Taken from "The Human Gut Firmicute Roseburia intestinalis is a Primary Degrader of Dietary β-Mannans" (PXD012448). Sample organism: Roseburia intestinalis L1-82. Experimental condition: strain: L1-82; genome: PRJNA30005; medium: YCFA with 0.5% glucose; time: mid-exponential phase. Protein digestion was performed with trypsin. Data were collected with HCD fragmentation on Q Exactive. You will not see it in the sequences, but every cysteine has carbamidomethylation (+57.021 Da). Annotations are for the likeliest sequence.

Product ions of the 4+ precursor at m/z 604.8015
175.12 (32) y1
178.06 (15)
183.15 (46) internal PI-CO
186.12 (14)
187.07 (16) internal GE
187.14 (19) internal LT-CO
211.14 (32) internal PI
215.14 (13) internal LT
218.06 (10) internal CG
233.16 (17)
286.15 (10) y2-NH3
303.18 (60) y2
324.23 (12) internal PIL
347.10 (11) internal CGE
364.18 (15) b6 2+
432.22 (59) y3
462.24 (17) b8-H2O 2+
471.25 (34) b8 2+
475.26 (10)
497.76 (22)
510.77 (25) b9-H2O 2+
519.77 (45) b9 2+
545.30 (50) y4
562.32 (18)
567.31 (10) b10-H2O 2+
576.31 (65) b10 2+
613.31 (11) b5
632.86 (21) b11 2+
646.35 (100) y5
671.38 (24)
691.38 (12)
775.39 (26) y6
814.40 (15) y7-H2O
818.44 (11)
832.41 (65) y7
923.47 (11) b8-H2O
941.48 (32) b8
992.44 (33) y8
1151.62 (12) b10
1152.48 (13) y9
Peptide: KAFEHNLTPILCCGETLEQR (99%)
Modifications: only the fixed ones; Mass error: +3.9 ppm; Explained intensity: 87%; Cleavages seen: 14 of 19; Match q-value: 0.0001; Protein's organism: Roseburia intestinalis